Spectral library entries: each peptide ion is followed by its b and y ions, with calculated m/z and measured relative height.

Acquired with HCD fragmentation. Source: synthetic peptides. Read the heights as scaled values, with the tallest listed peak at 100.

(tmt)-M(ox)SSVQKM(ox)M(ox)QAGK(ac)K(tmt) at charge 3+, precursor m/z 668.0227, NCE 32
273.69   4.0% y2²⁺
337.72   4.0% y4²⁺
376.28   44.0% y1
475.27   6.0% y6²⁺
527.27   4.0% b7²⁺
546.38   15.0% y2
548.79   8.0% y7²⁺
603.40   100.0% y3
664.81   8.0% b9²⁺
674.44   66.0% y4
700.33   4.0% b10²⁺
802.50   21.0% y5
906.49   5.0% b6
949.53   7.0% y6

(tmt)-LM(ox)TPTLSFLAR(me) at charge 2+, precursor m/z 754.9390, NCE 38
189.13   100.0% y1
260.17   6.0% y2
343.25   84.0% b1
373.26   4.0% y3
459.77   3.0% y8²⁺
490.29   19.0% b2
520.32   5.0% y4
591.34   16.0% b3
607.36   7.0% y5
720.44   10.0% y6
789.44   8.0% b5
821.49   3.0% y7
902.52   6.0% b6
918.54   84.0% y8
989.55   9.0% b7
1019.59   18.0% y9
1136.62   7.0% b8
1166.62   4.0% y10
1249.71   3.0% b9
1320.74   2.0% b10

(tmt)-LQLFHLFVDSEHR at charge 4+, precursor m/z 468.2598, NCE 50
156.59   7.0% y2²⁺
175.12   53.0% y1
215.10   1.0% y5³⁺
312.18   36.0% y2
343.25   55.0% b1
434.77   4.0% b5²⁺
441.22   5.0% y3
471.31   100.0% b2
528.25   13.0% y4
584.40   69.0% b3
643.28   6.0% y5
731.47   50.0% b4
742.35   3.0% y6
868.52   2.0% b5
889.42   2.0% y7

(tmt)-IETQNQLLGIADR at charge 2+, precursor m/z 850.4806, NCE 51
175.12   100.0% y1
290.15   7.0% y2
343.25   60.0% b1
361.18   13.0% y3
472.30   74.0% b2
474.27   3.0% y4
531.29   8.0% y5
573.34   31.0% b3
644.37   4.0% y6
701.40   27.0% b4
757.46   2.0% y7
815.45   18.0% b5
943.50   6.0% b6

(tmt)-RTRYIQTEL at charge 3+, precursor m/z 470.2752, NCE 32
132.10   59.0% y1
193.64   1.6% b1²⁺
322.21   6.6% b3²⁺
362.19   1.6% y3
386.27   1.6% b1
403.75   6.6% b4²⁺
460.29   19.7% b5²⁺
524.32   52.5% b6²⁺
574.84   34.4% b7²⁺
639.36   100.0% b8²⁺

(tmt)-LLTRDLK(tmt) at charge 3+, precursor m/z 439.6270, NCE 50
343.25   100.0% b1
357.25   4.0% b4²⁺
376.28   49.0% y1
414.76   5.0% b5²⁺
456.34   42.0% b2
489.36   22.0% y2
557.39   9.0% b3
604.39   11.0% y3

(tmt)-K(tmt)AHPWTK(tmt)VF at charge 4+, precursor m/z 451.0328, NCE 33
166.09   4.0% y1
265.15   1.0% y2
265.85   2.0% b3³⁺
294.22   2.0% b1²⁺
329.74   11.0% b2²⁺
360.22   5.0% b5³⁺
393.91   3.0% b6³⁺
398.27   100.0% b3²⁺
446.79   3.0% b4²⁺
503.80   5.0% y6²⁺
512.99   7.0% b7³⁺
587.43   1.0% b1
622.41   7.0% y3
658.47   2.0% b2
723.46   15.0% y4
909.54   3.0% y5

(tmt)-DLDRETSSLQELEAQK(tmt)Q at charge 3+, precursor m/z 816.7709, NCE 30
147.08   8.0% y1
316.70   1.0% y3²⁺
345.20   21.0% b1
352.22   2.0% y4²⁺
365.21   9.0% b4²⁺
416.74   2.0% y5²⁺
429.73   6.0% b5²⁺
458.28   2.0% b2
473.28   3.0% y6²⁺
480.25   3.0% b6²⁺
504.33   47.0% y2
523.77   4.0% b7²⁺
567.29   15.0% b8²⁺
573.31   27.0% b3
601.83   1.0% y8²⁺
623.83   19.0% b9²⁺
632.39   32.0% y3
687.86   50.0% b10²⁺
703.43   58.0% y4
752.38   100.0% b11²⁺
795.93   2.0% y12²⁺
808.92   48.0% b12²⁺
832.47   45.0% y5
858.45   2.0% b5
860.45   2.0% y13²⁺
873.44   53.0% b13²⁺
908.96   17.0% b14²⁺
938.50   17.0% y14²⁺
945.56   21.0% y6
959.50   3.0% b6
972.99   11.0% b15²⁺
996.02   1.0% y15²⁺
1052.56   9.0% y16²⁺
1074.60   14.0% y7
1133.56   2.0% b8
1151.62   2.0% b16²⁺
1202.66   5.0% y8
1246.65   4.0% b9
1315.74   1.0% y9
1374.71   3.0% b10
1503.75   4.0% b11
1616.83   1.0% b12
1745.88   1.0% b13

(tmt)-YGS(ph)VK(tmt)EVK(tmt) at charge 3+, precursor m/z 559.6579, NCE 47
376.28   100.0% y1
393.23   51.0% b1
450.26   38.0% b2
475.34   57.0% y2
481.33   15.0% y4²⁺
530.86   10.0% y5²⁺
537.29   24.0% b5²⁺
604.39   40.0% y3